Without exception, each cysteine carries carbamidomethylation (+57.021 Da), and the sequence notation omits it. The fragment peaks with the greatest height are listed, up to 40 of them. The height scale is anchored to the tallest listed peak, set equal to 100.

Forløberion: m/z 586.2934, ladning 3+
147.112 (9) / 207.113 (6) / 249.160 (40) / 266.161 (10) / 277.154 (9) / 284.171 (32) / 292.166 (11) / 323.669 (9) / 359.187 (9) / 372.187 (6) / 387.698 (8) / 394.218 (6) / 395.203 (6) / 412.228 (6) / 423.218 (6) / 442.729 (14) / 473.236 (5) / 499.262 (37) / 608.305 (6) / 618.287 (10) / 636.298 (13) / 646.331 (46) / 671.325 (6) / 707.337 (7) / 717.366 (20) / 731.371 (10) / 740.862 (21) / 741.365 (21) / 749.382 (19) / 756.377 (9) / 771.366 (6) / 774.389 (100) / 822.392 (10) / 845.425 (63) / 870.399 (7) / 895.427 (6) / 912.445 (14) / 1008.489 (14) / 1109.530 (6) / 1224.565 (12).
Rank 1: IYKQDTYAGAFSQHK
Match probability: 0.99
Modifications: none; Precursor mass error: +0.2 ppm; Backbone bonds with an ion: 13 of 14; Species: Flavobacterium johnsoniae; Neutral mass: 1755.858 Da; Stretches of unproven order: K3-Q4
Matched peaks:
mz,ion
147.11,y1+
284.17,y2+
412.23,y3+
499.26,y4+
646.33,y5+
323.67,y5++
717.37,y6+
359.19,y6++
774.39,y7+
387.70,y7++
845.43,y8+
423.22,y8++
1008.49,y9+
1109.53,y10+
1224.57,y11+
740.86,y13++
822.39,y14++
277.15,b2+
749.38,b6+
912.45,b7+
266.16,y2-H2O+
394.22,y3-H2O+
395.20,y3-NH3+
756.38,y7-H2O+
731.37,b6-H2O+
895.43,b7-NH3+
249.16,a2+
292.17,int YK
372.19,int KQD
473.24,int KQDT
741.37,y13++ iso1

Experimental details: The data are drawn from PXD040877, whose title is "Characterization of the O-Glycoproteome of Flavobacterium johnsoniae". Taxon: Flavobacterium johnsoniae UW101. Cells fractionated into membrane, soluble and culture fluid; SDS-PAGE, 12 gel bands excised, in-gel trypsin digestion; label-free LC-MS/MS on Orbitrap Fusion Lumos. Sample details: strain: UW101; extract: SDS-PAGE gel bands, trypsin digest. For digestion, trypsin was used. Data were collected on Orbitrap Fusion Lumos.